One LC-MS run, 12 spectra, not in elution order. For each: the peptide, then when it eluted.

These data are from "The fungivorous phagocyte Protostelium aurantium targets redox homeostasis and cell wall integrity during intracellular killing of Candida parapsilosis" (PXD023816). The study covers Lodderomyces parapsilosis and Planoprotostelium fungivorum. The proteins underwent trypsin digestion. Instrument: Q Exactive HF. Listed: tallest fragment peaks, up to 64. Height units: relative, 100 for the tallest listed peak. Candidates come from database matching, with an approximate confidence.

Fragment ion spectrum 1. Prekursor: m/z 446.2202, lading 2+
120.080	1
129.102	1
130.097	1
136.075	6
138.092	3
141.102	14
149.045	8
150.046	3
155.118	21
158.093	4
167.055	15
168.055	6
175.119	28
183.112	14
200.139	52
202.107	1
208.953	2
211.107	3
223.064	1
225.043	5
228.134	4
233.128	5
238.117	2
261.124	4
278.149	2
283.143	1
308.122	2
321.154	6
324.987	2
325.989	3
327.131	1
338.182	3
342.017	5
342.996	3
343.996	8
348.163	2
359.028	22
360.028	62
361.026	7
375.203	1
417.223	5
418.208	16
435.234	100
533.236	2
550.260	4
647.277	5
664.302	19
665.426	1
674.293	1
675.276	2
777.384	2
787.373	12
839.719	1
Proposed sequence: NINDPYR 99%
Explained peaks: y1 = 175.119; y2 = 338.182; y3 = 435.234; y4 = 550.260; y5 = 664.302; y6 = 777.384; b2 = 228.134; y1-NH3 = 158.093; y2-NH3 = 321.154; y3-H2O = 417.223; y3-NH3 = 418.208; y4-NH3 = 533.236; y5-NH3 = 647.277; b2-NH3 = 211.107; a2 = 200.139; int PY-CO = 233.128; int PY = 261.124; int NDP = 327.131; imm(Y) = 136.075
Eluted at 21.2 min

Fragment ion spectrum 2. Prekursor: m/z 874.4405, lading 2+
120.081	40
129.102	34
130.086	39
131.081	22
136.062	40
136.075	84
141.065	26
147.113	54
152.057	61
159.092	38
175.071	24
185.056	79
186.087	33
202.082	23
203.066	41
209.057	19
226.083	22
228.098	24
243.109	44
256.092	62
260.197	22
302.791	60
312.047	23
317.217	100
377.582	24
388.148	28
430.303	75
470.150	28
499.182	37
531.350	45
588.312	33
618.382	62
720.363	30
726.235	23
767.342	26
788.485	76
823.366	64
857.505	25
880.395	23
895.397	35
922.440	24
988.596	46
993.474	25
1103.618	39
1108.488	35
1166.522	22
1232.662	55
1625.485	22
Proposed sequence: DSANQEDISGLSTLGLK 99%
Explained peaks: y1 = 147.113; y2 = 260.197; y3 = 317.217; y4 = 430.303; y5 = 531.350; y6 = 618.382; y8 = 788.485; y10 = 988.596; y11 = 1103.618; y12 = 1232.662; b2 = 203.066; b4 = 388.148; y1-H2O = 129.102; y1-NH3 = 130.086; y9-H2O = 857.505; b2-H2O = 185.056; b3-H2O = 256.092; b5-NH3 = 499.182; a2 = 175.071; int AN = 186.087; int NQ = 243.109
Eluted at 57.5 min

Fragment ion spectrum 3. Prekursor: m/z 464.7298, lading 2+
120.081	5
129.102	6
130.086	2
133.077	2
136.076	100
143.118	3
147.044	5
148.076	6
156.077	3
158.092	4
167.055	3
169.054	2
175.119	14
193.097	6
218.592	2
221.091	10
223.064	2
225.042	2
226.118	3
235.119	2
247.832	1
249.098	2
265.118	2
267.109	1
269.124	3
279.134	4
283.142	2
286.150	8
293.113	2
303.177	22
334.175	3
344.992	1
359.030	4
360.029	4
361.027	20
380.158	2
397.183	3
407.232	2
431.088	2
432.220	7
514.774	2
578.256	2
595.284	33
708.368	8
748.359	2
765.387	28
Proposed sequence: YGIYEQR 99%
Explained peaks: y1 = 175.119; y2 = 303.177; y3 = 432.220; y4 = 595.284; y5 = 708.368; y6 = 765.387; b2 = 221.091; b3 = 334.175; y1-NH3 = 158.092; y2-NH3 = 286.150; y4-NH3 = 578.256; y6-NH3 = 748.359; a2 = 193.097; int YE-CO = 265.118; int YE = 293.113; imm(Y) = 136.076
Eluted at 24.9 min

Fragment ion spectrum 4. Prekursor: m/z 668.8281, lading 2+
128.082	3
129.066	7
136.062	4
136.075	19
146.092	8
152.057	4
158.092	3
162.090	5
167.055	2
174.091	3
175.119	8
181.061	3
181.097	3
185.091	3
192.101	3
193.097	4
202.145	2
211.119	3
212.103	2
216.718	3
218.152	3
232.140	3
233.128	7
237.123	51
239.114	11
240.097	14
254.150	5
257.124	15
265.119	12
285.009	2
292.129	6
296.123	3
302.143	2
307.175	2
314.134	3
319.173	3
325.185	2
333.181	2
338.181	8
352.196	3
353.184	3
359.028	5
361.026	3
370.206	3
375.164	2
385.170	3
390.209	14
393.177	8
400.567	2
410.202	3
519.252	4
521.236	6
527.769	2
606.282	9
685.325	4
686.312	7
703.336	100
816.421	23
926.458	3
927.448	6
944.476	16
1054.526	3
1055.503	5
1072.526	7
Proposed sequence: TYQQLPSEASGR 99%
Explained peaks: y1 = 175.119; y2 = 232.140; y3 = 319.173; y4 = 390.209; y5 = 519.252; y6 = 606.282; y7 = 703.336; y8 = 816.421; y9 = 944.476; b2 = 265.119; b3 = 393.177; b4 = 521.236; y1-NH3 = 158.092; y3-NH3 = 302.143; y7-H2O = 685.325; y7-NH3 = 686.312; y9-H2O = 926.458; y9-NH3 = 927.448; y10-H2O = 1054.526; y10-NH3 = 1055.503; y10-H2O++ = 527.769; b3-H2O = 375.164; a2 = 237.123; int PS = 185.091; int QQ = 257.124; int YQ = 292.129; int PSE-H2O = 296.123; int PSE = 314.134; int QQL = 370.206; int PSEA = 385.170; imm(Y) = 136.075
Eluted at 26.4 min

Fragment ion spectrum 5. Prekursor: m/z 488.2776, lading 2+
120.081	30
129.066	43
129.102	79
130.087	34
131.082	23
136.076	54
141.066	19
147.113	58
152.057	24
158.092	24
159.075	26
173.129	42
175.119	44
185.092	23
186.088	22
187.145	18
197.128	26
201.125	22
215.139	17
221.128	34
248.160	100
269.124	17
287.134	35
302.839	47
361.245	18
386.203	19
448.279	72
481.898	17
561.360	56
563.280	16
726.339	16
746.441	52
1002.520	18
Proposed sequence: GATGQLSITK 99%
Explained peaks: y1 = 147.113; y2 = 248.160; y3 = 361.245; y4 = 448.279; y5 = 561.360; y7 = 746.441; b2 = 129.066; b4 = 287.134; y1-H2O = 129.102; y1-NH3 = 130.087; b4-H2O = 269.124; int TG-CO = 131.082; int TG-H2O = 141.066; int GQ-CO = 158.092; int TG = 159.075; int LS-CO = 173.129; int GQ = 186.088; int IT-CO = 187.145; int IT-H2O = 197.128; int LS = 201.125; int IT = 215.139; int GQLS = 386.203
Eluted at 24.8 min

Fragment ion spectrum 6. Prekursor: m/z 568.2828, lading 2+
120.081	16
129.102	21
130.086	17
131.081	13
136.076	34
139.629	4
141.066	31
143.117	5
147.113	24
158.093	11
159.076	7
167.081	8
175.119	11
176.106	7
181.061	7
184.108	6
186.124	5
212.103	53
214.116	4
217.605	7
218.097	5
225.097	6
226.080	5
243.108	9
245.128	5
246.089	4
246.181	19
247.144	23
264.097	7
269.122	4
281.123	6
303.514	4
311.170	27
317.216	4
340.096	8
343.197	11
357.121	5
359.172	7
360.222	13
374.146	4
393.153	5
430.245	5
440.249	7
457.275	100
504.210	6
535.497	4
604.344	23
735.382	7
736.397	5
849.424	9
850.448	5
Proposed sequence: GTQNMFPNVK 99%
Explained peaks: y1 = 147.113; y2 = 246.181; y3 = 360.222; y4 = 457.275; y5 = 604.344; y6 = 735.382; y7 = 849.424; b2 = 159.076; y1-H2O = 129.102; y1-NH3 = 130.086; y3-NH3 = 343.197; y4-NH3 = 440.249; b2-H2O = 141.066; b3-H2O = 269.122; a2 = 131.081; int PN-CO = 184.108; int NV-CO = 186.124; int PN = 212.103; int NV = 214.116; int NM-CO = 218.097; int QN = 243.108; int FP = 245.128; int NM = 246.089; int PNV = 311.170; int FPN = 359.172; int QNM = 374.146; imm(F) = 120.081
Eluted at 37.0 min

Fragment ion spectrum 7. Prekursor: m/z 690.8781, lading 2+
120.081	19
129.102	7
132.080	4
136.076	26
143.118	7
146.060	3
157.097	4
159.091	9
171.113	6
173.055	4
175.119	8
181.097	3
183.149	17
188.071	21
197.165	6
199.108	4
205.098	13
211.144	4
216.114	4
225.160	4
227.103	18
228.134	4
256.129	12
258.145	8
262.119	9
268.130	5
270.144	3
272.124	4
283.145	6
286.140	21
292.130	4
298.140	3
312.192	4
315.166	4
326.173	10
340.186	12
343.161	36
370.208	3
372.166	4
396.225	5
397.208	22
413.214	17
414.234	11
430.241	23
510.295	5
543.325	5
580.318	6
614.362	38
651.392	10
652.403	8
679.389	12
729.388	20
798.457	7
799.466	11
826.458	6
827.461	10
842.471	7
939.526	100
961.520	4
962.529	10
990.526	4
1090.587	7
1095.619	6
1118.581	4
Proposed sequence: DGLGVPIDALPSAR 99%
Explained peaks: y1 = 175.119; y4 = 430.241; y5 = 543.325; y6 = 614.362; y7 = 729.388; y8 = 842.471; y9 = 939.526; y11 = 1095.619; b2 = 173.055; b3 = 286.140; b4 = 343.161; y4-NH3 = 413.214; b3-H2O = 268.130; a3 = 258.145; a4 = 315.166; int GV-CO = 129.102; int GL-CO = 143.118; int GV = 157.097; int GL = 171.113; int PI-CO = 183.149; int PI = 211.144; int GLG = 228.134; int PSA = 256.129; int PID = 326.173; int PIDA = 397.208; int PIDAL = 510.295
Eluted at 59.9 min

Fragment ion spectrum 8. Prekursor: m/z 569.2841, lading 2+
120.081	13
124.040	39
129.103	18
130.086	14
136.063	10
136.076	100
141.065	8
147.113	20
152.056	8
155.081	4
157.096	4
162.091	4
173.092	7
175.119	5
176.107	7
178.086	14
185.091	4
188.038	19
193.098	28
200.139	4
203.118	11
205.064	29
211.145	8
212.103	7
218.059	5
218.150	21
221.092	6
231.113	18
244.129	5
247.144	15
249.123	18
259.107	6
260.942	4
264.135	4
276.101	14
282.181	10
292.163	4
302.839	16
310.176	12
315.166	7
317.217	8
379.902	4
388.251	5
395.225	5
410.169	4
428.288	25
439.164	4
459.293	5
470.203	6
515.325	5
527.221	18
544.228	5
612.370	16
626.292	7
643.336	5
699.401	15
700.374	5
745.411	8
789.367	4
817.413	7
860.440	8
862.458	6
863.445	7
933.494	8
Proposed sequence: GM[+15.9949]AYSPSPLAK 99%
Explained peaks: y1 = 147.113; y2 = 218.150; y4 = 428.288; y6 = 612.370; y7 = 699.401; y8 = 862.458; y9 = 933.494; b2 = 205.064; b3 = 276.101; b4 = 439.164; y1-H2O = 129.103; y1-NH3 = 130.086; y2-H2O = 200.139; b2-CH4SO = 141.065; b3-CH4SO = 212.103; int PLA = 282.181; int PSPL = 395.225; imm(Y) = 136.076
Eluted at 29.6 min

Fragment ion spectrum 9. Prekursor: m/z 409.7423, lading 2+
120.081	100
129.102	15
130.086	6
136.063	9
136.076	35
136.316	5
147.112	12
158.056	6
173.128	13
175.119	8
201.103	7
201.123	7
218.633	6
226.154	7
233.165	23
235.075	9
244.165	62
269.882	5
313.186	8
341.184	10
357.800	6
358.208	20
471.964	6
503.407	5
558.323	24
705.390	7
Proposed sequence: IFTVPNK 90%
Explained peaks: y1 = 147.112; y3 = 358.208; y6 = 705.390; b5 = 558.323; y1-H2O = 129.102; y1-NH3 = 130.086; y3-NH3 = 341.184; a2 = 233.165; int TV-CO = 173.128; int TV = 201.123; imm(F) = 120.081
Eluted at 38.5 min

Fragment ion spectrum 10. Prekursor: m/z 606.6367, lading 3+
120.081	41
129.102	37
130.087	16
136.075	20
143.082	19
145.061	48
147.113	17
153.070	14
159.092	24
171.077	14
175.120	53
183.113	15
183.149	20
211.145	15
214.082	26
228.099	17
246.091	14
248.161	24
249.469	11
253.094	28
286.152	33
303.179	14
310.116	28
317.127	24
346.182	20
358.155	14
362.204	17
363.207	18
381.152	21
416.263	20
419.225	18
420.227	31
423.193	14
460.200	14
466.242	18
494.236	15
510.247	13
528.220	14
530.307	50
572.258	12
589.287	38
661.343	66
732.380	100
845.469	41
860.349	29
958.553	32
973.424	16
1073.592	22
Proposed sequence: SGSTFAGHDLIAMNIQR 99%
Explained peaks: y1 = 175.120; y2 = 303.179; y3 = 416.263; y4 = 530.307; y5 = 661.343; y6 = 732.380; y7 = 845.469; y8 = 958.553; y9 = 1073.592; b2 = 145.061; b9 = 860.349; y2-NH3 = 286.152; b3-H2O = 214.082; int MN = 246.091; int HD = 253.094; int GHD = 310.116; int AMN = 317.127; int AGHD = 381.152; imm(F) = 120.081
Eluted at 51.5 min

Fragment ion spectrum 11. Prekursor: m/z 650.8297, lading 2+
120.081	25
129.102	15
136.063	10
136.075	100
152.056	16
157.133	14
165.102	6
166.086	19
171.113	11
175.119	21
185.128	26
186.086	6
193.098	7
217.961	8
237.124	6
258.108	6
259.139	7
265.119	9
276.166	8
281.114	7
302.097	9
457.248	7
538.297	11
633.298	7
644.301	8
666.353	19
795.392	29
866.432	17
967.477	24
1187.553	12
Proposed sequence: LGYTAEQYVTR 99%
Explained peaks: y1 = 175.119; y2 = 276.166; y4 = 538.297; y5 = 666.353; y6 = 795.392; y7 = 866.432; y8 = 967.477; y10 = 1187.553; b2 = 171.113; y2-NH3 = 259.139; int YT-CO = 237.124; int EQ = 258.108; int YT = 265.119; imm(Y) = 136.075
Eluted at 39.1 min

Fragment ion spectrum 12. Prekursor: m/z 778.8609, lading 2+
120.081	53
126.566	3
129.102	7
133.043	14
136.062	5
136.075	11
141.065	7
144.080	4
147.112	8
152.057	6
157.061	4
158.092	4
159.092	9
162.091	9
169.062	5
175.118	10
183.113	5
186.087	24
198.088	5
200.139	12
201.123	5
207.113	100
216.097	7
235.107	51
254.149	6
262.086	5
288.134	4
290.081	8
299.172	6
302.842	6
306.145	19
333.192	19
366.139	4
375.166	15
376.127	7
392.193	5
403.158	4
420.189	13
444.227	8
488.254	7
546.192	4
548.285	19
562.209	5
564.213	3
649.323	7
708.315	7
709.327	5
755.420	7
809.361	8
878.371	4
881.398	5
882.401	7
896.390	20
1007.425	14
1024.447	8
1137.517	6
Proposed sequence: SFANIQSTC[+57.0215]SQWK 99%
Explained peaks: y1 = 147.112; y2 = 333.192; y4 = 548.285; y5 = 708.315; y6 = 809.361; y7 = 896.390; y8 = 1024.447; y9 = 1137.517; b2 = 235.107; b3 = 306.145; b4 = 420.189; y1-H2O = 129.102; y3-NH3 = 444.227; y7-H2O = 878.371; y8-NH3 = 1007.425; b3-H2O = 288.134; b4-NH3 = 403.158; a2 = 207.113; a4 = 392.193; int AN-CO = 158.092; int AN = 186.087; int QS-H2O = 198.088; int QS = 216.097; int TC[+57.0215] = 262.086; int ANI = 299.172; int C[+57.0215]SQ = 376.127; int C[+57.0215]SQW = 562.209; imm(F) = 120.081; imm(C(cam)) = 133.043; imm(W) = 159.092
Eluted at 43.7 min